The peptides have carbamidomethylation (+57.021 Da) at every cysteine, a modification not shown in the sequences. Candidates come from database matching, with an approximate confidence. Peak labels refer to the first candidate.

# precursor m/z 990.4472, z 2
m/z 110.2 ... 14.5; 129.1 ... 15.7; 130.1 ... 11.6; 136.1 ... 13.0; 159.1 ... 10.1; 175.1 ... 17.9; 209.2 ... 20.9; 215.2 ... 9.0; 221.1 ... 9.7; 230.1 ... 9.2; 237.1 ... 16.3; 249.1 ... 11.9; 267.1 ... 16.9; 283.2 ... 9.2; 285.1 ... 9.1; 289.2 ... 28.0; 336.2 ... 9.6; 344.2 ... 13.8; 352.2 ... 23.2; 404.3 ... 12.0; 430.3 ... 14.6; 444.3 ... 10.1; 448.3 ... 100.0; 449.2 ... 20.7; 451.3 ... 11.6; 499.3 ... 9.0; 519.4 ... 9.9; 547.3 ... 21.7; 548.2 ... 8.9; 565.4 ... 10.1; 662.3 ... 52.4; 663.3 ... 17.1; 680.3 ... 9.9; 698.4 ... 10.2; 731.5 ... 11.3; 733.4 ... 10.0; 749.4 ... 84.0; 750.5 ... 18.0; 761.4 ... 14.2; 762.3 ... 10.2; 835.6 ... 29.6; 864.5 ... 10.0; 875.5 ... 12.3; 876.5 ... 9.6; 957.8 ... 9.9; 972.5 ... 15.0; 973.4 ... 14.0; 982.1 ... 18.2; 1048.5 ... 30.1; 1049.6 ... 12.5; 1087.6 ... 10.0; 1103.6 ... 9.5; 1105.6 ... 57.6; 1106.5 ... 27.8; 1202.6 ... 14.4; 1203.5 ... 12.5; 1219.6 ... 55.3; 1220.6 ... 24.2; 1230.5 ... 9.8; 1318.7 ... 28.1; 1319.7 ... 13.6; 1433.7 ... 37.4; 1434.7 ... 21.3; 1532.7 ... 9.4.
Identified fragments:
110.2 imm. H
175.1 y1
215.2 y2-NH3
283.2 a2
289.2 y3
430.3 b3-H2O
448.3 b3
449.2 b3 M+1
519.4 a4
547.3 b4
548.2 b4 M+1
565.4 y5
662.3 y6 or b5
731.5 y7-H2O
733.4 a6
749.4 y7
750.5 y7 M+1
761.4 b6
835.6 y16(2+)
864.5 y8
875.5 b7
1048.5 y10
1049.6 y10 M+1
1105.6 y11
1106.5 y11 M+1
1202.6 y12-NH3
1203.5 y12-NH3 M+1
1219.6 y12
1220.6 y12 M+1
1318.7 y13
1319.7 y13 M+1
1433.7 y14
1434.7 y14 M+1
1532.7 y15
ID: YFHVDVNGPSDSPFEGGR (high)
Mods: none | Chemical formula: C88H122N24O29 | Calculated monoisotopic mass: 1978.8810 Da | Mass error: -0.6 ppm | Protein: UBC core domain-containing protein (A0A913XNG2) | Protein positions: 35-52 | Residues whose order the peaks leave open: Y1-F2, P9-S10, S12-P13, F14-E15

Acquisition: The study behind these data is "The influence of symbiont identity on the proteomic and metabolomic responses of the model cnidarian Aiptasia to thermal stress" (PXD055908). Sample origin: Exaiptasia diaphana. Sample conditions: material: host tissue fraction (symbionts removed). Digestion protease: trypsin. Spectra from Orbitrap Fusion Lumos, fragmentation method HCD. Fragment m/z values are accurate only to about 0.5.